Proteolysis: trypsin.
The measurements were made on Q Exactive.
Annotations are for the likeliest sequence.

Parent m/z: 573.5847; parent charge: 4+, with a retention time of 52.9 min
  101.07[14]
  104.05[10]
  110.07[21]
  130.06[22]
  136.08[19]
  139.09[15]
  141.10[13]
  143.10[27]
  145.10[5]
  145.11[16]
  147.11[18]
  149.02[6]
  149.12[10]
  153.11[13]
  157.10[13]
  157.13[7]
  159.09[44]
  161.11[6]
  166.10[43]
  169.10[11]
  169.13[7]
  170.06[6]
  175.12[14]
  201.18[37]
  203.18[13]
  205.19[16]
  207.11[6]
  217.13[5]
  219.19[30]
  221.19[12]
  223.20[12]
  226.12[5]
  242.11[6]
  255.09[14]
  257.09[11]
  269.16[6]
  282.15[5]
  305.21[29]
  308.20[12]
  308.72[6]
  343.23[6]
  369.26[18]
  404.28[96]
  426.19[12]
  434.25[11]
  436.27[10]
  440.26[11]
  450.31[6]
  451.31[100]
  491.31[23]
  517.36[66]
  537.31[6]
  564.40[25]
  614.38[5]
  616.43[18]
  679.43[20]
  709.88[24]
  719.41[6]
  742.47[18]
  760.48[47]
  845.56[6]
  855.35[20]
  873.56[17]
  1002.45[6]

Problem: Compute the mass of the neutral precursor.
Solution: 2290.310 Da, found by subtracting 1.00728 from the m/z and multiplying the difference by 4.

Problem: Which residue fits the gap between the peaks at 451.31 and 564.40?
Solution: The match is leucine or isoleucine (L/I): gap 113.09, residue mass 113.08.

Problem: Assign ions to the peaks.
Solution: 101.07 Q immonium; 159.09 W immonium; 242.11 int(PSG); 305.21 intact tag; 404.28 b1; 426.19 int(PPSGS); 451.31 y1; 517.36 b2; 564.40 y2; 616.43 b3; 679.43 y3; 709.88 y10^2; 742.47 b5-H2O; 760.48 b5; 845.56 a6; 873.56 b6

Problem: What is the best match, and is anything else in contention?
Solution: (itraq8)-VLVSGLPPSGSWQDLK(itraq8)
Confidence: high, 99%
Competing matches: none in contention

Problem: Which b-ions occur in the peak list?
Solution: b1, b2, b3, b5 and b6.

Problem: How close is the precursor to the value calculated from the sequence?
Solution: Compared with the calculated m/z (573.5859), the error amounts to -2.2 ppm.